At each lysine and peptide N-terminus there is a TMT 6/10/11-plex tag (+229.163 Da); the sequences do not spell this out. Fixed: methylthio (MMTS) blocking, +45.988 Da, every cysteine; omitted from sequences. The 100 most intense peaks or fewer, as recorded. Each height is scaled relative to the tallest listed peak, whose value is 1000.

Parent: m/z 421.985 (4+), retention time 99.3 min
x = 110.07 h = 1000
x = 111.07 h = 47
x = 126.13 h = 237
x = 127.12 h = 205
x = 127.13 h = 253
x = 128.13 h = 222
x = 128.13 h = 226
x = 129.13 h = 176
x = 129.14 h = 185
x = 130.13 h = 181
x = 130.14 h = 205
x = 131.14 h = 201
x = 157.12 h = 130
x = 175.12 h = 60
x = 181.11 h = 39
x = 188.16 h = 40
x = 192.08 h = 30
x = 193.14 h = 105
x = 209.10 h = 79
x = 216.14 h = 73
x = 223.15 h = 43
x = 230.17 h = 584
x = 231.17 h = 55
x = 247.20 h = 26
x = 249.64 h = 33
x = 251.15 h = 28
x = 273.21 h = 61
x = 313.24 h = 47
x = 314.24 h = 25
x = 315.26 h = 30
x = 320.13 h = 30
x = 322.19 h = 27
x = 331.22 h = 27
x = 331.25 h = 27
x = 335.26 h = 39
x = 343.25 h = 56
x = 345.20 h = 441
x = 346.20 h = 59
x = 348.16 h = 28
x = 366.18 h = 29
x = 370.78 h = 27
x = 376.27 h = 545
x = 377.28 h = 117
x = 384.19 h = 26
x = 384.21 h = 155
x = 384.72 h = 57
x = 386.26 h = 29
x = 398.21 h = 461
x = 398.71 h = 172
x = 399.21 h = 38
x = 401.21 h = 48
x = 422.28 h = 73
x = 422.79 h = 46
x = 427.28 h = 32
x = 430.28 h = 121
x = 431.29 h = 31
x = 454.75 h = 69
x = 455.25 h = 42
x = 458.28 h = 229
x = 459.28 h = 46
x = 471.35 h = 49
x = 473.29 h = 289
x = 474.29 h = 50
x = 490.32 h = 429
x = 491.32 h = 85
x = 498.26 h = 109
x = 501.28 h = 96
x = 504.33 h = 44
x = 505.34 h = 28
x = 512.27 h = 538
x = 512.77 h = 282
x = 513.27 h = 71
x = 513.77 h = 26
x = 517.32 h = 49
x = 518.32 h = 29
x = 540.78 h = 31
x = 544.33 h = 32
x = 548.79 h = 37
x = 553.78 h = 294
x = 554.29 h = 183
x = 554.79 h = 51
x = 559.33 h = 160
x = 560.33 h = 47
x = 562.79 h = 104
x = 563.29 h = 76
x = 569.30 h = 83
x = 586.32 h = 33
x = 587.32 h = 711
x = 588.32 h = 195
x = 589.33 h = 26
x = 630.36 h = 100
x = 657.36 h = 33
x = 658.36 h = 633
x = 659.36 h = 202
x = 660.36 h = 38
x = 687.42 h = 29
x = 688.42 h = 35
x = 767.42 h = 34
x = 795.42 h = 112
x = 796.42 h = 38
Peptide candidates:
1) DLEAHIDTANK (confident)
Chemical formula: C67[13C]8H123N17[15N]2O24 | Explained intensity: 85% | Backbone bonds with an ion: 10 of 10 | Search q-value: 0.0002
Annotated peaks:
110.07: imm(H)
111.07: imm(H) iso1
126.13: reporter ion
127.12: reporter ion
127.13: reporter ion
128.13: reporter ion
128.13: reporter ion
129.13: reporter ion
129.14: reporter ion
130.13: reporter ion
130.14: reporter ion
131.14: reporter ion
181.11: int. AH-CO
209.10: int. AH
223.15: int. HI-CO
230.17: whole tag
231.17: whole tag iso1
251.15: int. HI
322.19: int. AHI
345.20: b1
346.20: b1 iso1
366.18: int. HID
376.27: y1
377.28: y1 iso1
398.21: b5²⁺
398.71: b5²⁺ iso1
399.21: b5²⁺ iso2
430.28: a2
431.29: a2 iso1
454.75: b6²⁺
455.25: b6²⁺ iso1
458.28: b2
459.28: b2 iso1
473.29: y2-NH3
474.29: y2-NH3 iso1
490.32: y2
491.32: y2 iso1
512.27: b7²⁺
512.77: b7²⁺ iso1
513.27: b7²⁺ iso2
513.77: b7²⁺ iso3
544.33: y3-NH3
553.78: b8-H2O²⁺
554.29: b8-H2O²⁺ iso1
554.79: b8-H2O²⁺ iso2
559.33: a3
560.33: a3 iso1
562.79: b8²⁺
563.29: b8²⁺ iso1
587.32: b3
588.32: b3 iso1
589.33: b3 iso2
630.36: a4
658.36: b4
659.36: b4 iso1
660.36: b4 iso2
767.42: a5
795.42: b5
796.42: b5 iso1

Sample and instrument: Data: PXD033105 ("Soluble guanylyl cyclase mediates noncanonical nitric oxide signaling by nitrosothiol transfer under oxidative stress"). Species listed for the study: Mus musculus and Rattus norvegicus. The sample was digested using trypsin. Note that the instrument was Q Exactive HF.